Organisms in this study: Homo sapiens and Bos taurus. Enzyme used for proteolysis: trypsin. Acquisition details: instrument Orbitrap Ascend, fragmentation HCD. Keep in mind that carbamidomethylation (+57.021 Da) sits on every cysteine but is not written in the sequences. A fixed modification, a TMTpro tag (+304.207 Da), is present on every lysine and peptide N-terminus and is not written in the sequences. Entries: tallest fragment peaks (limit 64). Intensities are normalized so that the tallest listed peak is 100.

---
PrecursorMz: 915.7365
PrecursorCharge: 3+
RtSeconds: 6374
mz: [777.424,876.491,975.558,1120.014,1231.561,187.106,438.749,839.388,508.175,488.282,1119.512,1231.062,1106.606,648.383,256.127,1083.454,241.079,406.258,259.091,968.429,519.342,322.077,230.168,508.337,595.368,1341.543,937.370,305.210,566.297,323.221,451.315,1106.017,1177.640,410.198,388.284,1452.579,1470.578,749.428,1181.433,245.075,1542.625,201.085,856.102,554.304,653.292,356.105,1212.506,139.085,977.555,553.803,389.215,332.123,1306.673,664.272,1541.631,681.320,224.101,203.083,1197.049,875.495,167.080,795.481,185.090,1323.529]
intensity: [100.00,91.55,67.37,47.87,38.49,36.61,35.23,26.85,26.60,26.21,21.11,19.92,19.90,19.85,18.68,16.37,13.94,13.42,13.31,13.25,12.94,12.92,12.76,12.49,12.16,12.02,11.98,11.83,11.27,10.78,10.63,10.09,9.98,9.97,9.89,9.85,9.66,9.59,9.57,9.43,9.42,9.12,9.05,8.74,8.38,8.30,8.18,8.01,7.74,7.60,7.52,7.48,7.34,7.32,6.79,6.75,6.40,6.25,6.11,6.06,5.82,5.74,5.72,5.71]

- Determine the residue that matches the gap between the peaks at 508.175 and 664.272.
  The gap equals 156.097 and corresponds to arginine (R), which has a residue mass of 156.101.

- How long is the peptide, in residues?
  Its length is 22 residues.

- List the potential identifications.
  TLEEVVMAEEEDEGTDRPGS(ph)PA
Estimated probability: 0.99

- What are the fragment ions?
  187.11: y2 | 201.09: internal AE | 203.08: internal MA | 241.08: internal EE-H2O | 245.08: internal ED | 256.13: y3-H3PO4 | 259.09: internal EE | 305.21: cleaved tag | 322.08: internal PGS(ph) | 332.12: internal MAE | 406.26: b1 | 410.20: y5-H3PO4 | 508.18: y5 | 519.34: b2 | 566.30: y6-H3PO4 | 648.38: b3 | 664.27: y6 | 681.32: y7-H3PO4 | 749.43: a4 | 777.42: b4 | 839.39: y9-H3PO4 | 876.49: b5 | 937.37: y9 | 968.43: y10-H3PO4 | 975.56: b6 | 1083.45: y11-H3PO4 | 1106.61: b7 | 1119.51: b17^2 | 1120.01: b17^2+i | 1177.64: b8 | 1181.43: y11 | 1212.51: y12-H3PO4 | 1231.06: b20-H3PO4^2 | 1231.56: b20-H3PO4^2+i | 1306.67: b9 | 1341.54: y13-H3PO4 | 1470.58: y14-H3PO4 | 1541.63: y15-H3PO4 | 1542.63: y15-H3PO4+i

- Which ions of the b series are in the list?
  b1, b2, b3, b4, b5, b6, b7, b8, b9 and b17.

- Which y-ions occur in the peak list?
  y2, y5, y6, y9 and y11.

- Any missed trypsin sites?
  Missed cleavages: none.